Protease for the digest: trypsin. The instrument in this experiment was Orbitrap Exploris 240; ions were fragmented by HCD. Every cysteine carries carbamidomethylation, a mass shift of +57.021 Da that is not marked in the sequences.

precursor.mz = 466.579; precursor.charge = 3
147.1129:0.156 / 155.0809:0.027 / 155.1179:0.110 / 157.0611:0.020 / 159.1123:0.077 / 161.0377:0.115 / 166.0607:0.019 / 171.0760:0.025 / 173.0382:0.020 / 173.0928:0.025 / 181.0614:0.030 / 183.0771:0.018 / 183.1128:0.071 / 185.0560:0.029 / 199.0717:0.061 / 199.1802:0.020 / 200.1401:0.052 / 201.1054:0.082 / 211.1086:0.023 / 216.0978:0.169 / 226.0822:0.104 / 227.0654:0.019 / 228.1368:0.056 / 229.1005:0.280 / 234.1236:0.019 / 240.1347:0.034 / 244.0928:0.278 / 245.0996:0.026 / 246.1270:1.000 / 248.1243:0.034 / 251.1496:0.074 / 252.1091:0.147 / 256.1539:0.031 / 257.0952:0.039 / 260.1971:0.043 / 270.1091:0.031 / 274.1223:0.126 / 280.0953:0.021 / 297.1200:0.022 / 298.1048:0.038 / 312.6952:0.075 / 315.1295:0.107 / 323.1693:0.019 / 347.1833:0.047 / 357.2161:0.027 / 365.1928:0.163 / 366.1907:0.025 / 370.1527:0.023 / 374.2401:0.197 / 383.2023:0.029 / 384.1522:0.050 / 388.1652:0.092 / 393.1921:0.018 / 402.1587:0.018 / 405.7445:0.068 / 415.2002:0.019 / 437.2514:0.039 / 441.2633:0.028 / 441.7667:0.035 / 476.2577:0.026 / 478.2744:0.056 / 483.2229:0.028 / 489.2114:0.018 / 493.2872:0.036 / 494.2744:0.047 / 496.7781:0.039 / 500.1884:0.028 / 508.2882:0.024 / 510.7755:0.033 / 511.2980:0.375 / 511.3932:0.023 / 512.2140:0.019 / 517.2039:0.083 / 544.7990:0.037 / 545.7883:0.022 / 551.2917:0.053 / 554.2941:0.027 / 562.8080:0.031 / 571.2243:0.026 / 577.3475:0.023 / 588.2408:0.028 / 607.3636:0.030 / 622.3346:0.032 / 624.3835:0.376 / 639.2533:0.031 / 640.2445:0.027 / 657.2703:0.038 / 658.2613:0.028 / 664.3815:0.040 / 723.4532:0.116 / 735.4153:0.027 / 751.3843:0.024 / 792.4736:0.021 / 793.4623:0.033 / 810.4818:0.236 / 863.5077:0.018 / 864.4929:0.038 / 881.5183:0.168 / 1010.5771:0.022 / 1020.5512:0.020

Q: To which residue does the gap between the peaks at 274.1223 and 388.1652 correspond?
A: The spacing of 114.0429 matches asparagine (N), whose residue mass is 114.0429.

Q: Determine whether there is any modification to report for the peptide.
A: No modification to report.

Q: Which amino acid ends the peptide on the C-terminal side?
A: K, that is, lysine.

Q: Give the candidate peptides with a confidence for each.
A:
* CLNEASVLHNLK (99%)

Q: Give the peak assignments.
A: 147.1129: y1 | 216.0978: NE-CO internal | 226.0822: NE-H2O internal | 244.0928: NE internal | 246.1270: a2 | 251.1496: LH internal | 252.1091: HN internal | 256.1539: y4++ | 260.1971: y2 | 274.1223: b2 | 297.1200: NEA-H2O internal | 312.6952: y5++ | 315.1295: NEA internal | 357.2161: y3-NH3 | 365.1928: LHN internal | 370.1527: b3-H2O | 374.2401: y3 | 388.1652: b3 | 405.7445: y7++ | 437.2514: SVLH internal | 441.2633: y8++ | 478.2744: LHNL internal | 489.2114: a4 | 493.2872: y4-H2O | 494.2744: y4-NH3 | 496.7781: y9-H2O++ | 500.1884: b4-NH3 | 511.2980: y4 | 517.2039: b4 | 554.2941: y10-NH3++ | 562.8080: y10++ | 571.2243: b5-NH3 | 588.2408: b5 | 607.3636: y5-NH3 | 624.3835: y5 | 657.2703: b6-H2O | 723.4532: y6 | 792.4736: y7-H2O | 793.4623: y7-NH3 | 810.4818: y7 | 863.5077: y8-H2O | 864.4929: y8-NH3 | 881.5183: y8

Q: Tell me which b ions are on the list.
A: b2, b3, b4 and b5.